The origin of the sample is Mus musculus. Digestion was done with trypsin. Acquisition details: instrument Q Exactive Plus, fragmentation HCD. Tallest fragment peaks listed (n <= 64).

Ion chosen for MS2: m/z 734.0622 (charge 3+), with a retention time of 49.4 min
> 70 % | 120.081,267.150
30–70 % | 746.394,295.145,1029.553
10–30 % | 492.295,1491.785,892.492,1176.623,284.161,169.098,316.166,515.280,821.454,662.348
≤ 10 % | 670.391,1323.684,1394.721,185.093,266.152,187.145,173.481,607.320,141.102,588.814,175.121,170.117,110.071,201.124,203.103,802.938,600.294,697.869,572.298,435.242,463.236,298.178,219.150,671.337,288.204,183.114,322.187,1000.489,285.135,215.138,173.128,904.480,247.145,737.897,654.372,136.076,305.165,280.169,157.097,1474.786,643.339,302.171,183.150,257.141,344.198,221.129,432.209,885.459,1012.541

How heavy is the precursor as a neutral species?
It is 2199.165 Da, since (m/z − 1.00728) × 3 gives that value.

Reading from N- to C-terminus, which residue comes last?
Arginine, written R.

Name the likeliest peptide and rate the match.
FFVTTLPAFFHAK(+86.04)DGIFR
P(correct): 90%

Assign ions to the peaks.
m/z 110.071: immonium H
m/z 120.081: immonium F
m/z 141.102: int(PA-28)
m/z 169.098: int(PA)
m/z 173.128: int(VT-28)
m/z 175.121: y1
m/z 183.114: int(VT-18)
m/z 185.093: int(TT-18)
m/z 187.145: int(TL-28)
m/z 201.124: int(VT)
m/z 203.103: int(TT)
m/z 215.138: int(TL)
m/z 219.150: int(FV-28)
m/z 247.145: int(FV)
m/z 257.141: int(FH-28)
m/z 267.150: a2
m/z 284.161: int(VTT-18)
m/z 285.135: int(FH)
m/z 295.145: b2
m/z 302.171: int(VTT)
m/z 305.165: y2-17
m/z 316.166: int(PAF)
m/z 322.187: y2
m/z 463.236: int(PAFF)
m/z 492.295: y4
m/z 515.280: y8^2
m/z 588.814: y9^2
m/z 600.294: int(PAFFH)
m/z 607.320: y5
m/z 662.348: y10^2
m/z 671.337: int(PAFFHA)
m/z 697.869: y11^2
m/z 746.394: y12^2
m/z 802.938: y13^2
m/z 821.454: y6
m/z 892.492: y7
m/z 1029.553: y8
m/z 1176.623: y9
m/z 1323.684: y10
m/z 1394.721: y11
m/z 1491.785: y12